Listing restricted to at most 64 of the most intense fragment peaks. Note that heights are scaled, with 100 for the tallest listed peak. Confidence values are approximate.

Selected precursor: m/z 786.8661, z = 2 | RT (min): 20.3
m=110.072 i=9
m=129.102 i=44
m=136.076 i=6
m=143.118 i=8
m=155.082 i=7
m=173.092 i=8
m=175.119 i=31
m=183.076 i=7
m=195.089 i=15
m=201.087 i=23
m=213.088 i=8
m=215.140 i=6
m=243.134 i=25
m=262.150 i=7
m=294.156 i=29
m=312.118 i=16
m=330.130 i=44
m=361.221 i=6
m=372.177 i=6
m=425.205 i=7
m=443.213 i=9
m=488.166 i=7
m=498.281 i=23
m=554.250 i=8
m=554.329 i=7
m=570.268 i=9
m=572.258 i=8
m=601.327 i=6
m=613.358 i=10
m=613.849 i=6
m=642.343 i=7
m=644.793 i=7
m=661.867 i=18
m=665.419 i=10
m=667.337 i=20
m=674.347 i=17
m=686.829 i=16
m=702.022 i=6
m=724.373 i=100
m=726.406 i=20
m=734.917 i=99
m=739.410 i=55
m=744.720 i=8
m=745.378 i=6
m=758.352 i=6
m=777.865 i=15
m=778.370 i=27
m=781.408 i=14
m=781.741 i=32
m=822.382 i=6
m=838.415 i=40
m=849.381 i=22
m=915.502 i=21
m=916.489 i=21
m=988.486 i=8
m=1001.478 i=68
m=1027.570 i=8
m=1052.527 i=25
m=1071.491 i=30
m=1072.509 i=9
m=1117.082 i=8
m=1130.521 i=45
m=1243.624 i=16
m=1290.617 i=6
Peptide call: EAELEYNPEHVSR [99%]
Modified residues: none; Elemental formula: C67H101N19O25; Calculated monoisotopic mass: 1571.7216 Da; From protein: Isoleucine--tRNA ligase, mitochondrial (IARS2, Q9NSE4); Position in protein: 255-267; Species: Homo sapiens; Order not shown by the fragments: E1-A2, P8-E9
Fragment annotation:
m=110.072 i=9 (H immonium)
m=129.102 i=44 (?)
m=136.076 i=6 (Y immonium)
m=143.118 i=8 (?)
m=155.082 i=7 (?)
m=173.092 i=8 (a2)
m=175.119 i=31 (y1)
m=183.076 i=7 (b2-H2O)
m=195.089 i=15 (?)
m=201.087 i=23 (b2)
m=213.088 i=8 (?)
m=215.140 i=6 (internal-EL-CO)
m=243.134 i=25 (internal-EL)
m=262.150 i=7 (y2)
m=294.156 i=29 (?)
m=312.118 i=16 (b3-H2O)
m=330.130 i=44 (b3)
m=361.221 i=6 (y3)
m=372.177 i=6 (internal-ELE)
m=425.205 i=7 (b4-H2O)
m=443.213 i=9 (b4)
m=488.166 i=7 (?)
m=498.281 i=23 (y4)
m=554.250 i=8 (b5-H2O)
m=554.329 i=7 (?)
m=570.268 i=9 (?)
m=572.258 i=8 (b5)
m=601.327 i=6 (?)
m=613.358 i=10 (?)
m=613.849 i=6 (?)
m=642.343 i=7 (?)
m=644.793 i=7 (?)
m=661.867 i=18 (?)
m=665.419 i=10 (?)
m=667.337 i=20 (?)
m=674.347 i=17 (?)
m=686.829 i=16 (y11++)
m=702.022 i=6 (?)
m=724.373 i=100 (y6)
m=726.406 i=20 (?)
m=734.917 i=99 (?)
m=739.410 i=55 (?)
m=744.720 i=8 (?)
m=745.378 i=6 (?)
m=758.352 i=6 (?)
m=777.865 i=15 (p-H2O++)
m=778.370 i=27 (p-H2O++ 13C)
m=781.408 i=14 (?)
m=781.741 i=32 (?)
m=822.382 i=6 (?)
m=838.415 i=40 (y7)
m=849.381 i=22 (?)
m=915.502 i=21 (?)
m=916.489 i=21 (?)
m=988.486 i=8 (?)
m=1001.478 i=68 (y8)
m=1027.570 i=8 (?)
m=1052.527 i=25 (?)
m=1071.491 i=30 (?)
m=1072.509 i=9 (?)
m=1117.082 i=8 (?)
m=1130.521 i=45 (y9)
m=1243.624 i=16 (y10)
m=1290.617 i=6 (?)

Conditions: Sample origin: Homo sapiens. Conditions of this sample: run type: fraction series; strain: Hep3B; material: cells; health: hepatocellular carcinoma; method: Q Exactive, data-dependent LC-MS/MS; fraction: fraction 16. Precursor fragmentation: HCD.